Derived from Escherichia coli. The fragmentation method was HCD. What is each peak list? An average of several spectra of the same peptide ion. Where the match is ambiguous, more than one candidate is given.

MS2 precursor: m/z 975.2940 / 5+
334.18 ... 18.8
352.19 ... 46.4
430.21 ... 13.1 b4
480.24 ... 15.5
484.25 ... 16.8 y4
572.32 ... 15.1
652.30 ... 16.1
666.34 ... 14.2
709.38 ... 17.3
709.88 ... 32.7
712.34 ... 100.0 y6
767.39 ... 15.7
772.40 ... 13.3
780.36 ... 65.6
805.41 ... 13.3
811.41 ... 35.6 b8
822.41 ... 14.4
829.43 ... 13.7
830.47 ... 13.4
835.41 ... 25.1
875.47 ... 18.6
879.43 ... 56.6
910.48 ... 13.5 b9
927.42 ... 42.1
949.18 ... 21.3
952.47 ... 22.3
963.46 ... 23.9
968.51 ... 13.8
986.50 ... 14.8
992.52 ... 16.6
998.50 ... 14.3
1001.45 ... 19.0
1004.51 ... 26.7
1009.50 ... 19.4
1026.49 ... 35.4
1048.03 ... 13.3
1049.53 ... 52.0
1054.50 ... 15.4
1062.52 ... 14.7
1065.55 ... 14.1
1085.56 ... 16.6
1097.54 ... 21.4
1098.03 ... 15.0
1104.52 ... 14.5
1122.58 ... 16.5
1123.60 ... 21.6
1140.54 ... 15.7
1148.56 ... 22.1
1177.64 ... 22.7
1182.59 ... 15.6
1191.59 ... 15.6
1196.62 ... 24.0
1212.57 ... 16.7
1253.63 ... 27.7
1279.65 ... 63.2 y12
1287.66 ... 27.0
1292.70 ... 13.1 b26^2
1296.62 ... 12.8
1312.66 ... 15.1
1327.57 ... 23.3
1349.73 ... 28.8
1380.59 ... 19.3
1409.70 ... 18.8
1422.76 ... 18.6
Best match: C[+57.0215]GIVGLPNVGKSTLFN[+0.9840]ALTKAGIEAAN[+0.9840]FPFC[+57.0215]TIEPNTGVVPMPDPR
Estimated confidence: speculative
Also possible: C[+57.0215]GIVGLPN[+0.9840]VGKSTLFNALTKAGIEAAN[+0.9840]FPFC[+57.0215]TIEPNTGVVPMPDPR - speculative; C[+57.0215]GIVGLPN[+0.9840]VGKSTLFN[+0.9840]ALTKAGIEAANFPFC[+57.0215]TIEPNTGVVPMPDPR - speculative
The peaks do not settle the modification site.